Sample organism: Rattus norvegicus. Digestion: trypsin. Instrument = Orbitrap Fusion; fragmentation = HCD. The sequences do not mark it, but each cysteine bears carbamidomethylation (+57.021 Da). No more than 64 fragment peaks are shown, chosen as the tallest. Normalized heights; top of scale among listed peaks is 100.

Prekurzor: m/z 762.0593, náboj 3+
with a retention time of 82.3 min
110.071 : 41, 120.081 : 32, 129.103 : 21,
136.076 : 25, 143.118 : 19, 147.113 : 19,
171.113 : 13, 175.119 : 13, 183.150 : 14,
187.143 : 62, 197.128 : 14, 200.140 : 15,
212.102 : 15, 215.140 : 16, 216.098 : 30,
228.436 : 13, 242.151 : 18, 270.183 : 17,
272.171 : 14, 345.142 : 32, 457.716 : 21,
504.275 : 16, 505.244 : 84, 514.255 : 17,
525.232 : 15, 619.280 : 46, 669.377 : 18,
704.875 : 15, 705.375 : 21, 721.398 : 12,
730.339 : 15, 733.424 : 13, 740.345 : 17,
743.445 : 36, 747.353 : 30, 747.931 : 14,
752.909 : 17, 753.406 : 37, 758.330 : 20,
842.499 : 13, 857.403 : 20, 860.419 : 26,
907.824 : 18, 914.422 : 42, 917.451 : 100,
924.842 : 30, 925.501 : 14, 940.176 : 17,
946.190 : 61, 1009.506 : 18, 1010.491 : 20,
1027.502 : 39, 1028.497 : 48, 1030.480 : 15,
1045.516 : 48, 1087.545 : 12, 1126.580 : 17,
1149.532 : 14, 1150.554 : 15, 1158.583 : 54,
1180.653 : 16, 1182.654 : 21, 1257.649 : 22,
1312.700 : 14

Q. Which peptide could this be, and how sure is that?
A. TNELGDAGVGLVLQGLQNPTCK (confident, 99%)

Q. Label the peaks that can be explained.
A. y8 at 917.451, y4 at 505.244, y10 at 1158.583, y9-NH3 at 1028.497, y9 at 1045.516, y5 at 619.280, b10 at 914.422, b11 at 1027.502, b3 at 345.142, b2 at 216.098, y6 at 747.353, y7 at 860.419, y11 at 1257.649, y1-H2O at 129.103, y13-H2O++ at 705.375, b8 at 758.330, b11-NH3 at 1010.491, b9 at 857.403, y1 at 147.113, internal-LG-CO at 143.118, b11-H2O at 1009.506, internal-LQ at 242.151, y9-H2O++ at 514.255, b12 at 1126.580, internal-VGL at 270.183, internal-NP at 212.102, a8 at 730.339, internal-LG at 171.113

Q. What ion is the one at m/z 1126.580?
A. At m/z 1126.580: b12, corresponding to the first 12 residues (TNELGDAGVGLV), charge 1+.

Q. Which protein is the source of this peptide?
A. Ribonuclease inhibitor (Rnh1, P29315), residues 60 to 81.

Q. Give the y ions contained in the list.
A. y1, y4, y5, y6, y7, y8, y9, y10 and y11.

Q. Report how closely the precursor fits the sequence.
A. Theoretical m/z 762.0582; mass error +1.4 ppm.